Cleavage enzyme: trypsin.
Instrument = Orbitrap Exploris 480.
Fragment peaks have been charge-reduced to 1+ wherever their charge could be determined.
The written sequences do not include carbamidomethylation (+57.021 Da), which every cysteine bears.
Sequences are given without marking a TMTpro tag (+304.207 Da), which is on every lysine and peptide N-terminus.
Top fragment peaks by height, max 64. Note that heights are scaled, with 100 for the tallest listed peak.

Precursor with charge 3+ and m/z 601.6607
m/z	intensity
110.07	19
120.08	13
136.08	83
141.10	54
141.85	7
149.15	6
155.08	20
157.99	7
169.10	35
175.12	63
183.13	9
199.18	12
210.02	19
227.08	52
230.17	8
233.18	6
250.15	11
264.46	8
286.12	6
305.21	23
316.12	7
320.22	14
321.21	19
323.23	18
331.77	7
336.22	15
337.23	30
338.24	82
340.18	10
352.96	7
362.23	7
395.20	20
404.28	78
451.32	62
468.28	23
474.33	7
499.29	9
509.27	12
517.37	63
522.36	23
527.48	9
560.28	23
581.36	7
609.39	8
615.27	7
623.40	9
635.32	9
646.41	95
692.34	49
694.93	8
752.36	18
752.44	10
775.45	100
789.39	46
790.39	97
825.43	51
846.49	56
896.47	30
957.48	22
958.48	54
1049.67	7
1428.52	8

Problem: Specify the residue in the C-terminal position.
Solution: Arginine, written R.

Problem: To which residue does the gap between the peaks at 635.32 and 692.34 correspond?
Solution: gap=57.02; residue=glycine (G); residue mass=57.02

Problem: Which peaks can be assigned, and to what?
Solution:
175.12: y1
286.12: int(PGM)
305.21: tag ion
395.20: y7^2+
404.28: b1
517.37: b2
635.32: y5
646.41: b3
692.34: y6
775.45: b4
789.39: y7
846.49: b5
957.48: y9

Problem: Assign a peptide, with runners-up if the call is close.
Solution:
1. VLEEAPAPGMTLDR (high, 99%)

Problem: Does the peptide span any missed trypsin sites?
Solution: No.

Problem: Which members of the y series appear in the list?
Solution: y1, y5, y6, y7 and y9.

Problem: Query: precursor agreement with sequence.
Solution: Against the calculated m/z of 601.6596, the error is +1.9 ppm.